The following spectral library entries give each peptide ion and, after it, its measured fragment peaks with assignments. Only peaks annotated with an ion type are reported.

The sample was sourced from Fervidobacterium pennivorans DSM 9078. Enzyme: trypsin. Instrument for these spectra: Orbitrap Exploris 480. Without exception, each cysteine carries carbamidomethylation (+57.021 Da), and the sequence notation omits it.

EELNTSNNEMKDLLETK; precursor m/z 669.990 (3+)
129.102 (100) (y1-H2O)
130.086 (27) (y1-NH3)
147.113 (54) (y1)
230.150 (12) (y2-H2O)
231.098 (45) (a2)
241.082 (26) (b2-H2O)
248.160 (49) (y2)
259.092 (38) (b2)
354.167 (9) (b3-H2O)
359.194 (13) (y3-H2O)
377.203 (13) (y3)
667.834 (9) (y11 2+)
711.350 (29) (y12 2+)
718.400 (19) (y6)
761.870 (22) (y13 2+)
762.375 (23) (y13 2+ isotope)
807.384 (25) (b14-H2O 2+)
810.381 (27) (y14-NH3 2+)
818.895 (17) (y14 2+)
846.496 (12) (y7)
866.430 (10) (y15-H2O 2+)
875.447 (6) (y15 2+)
977.534 (14) (y8)
1106.566 (8) (y9)
Confidence in the match: very strong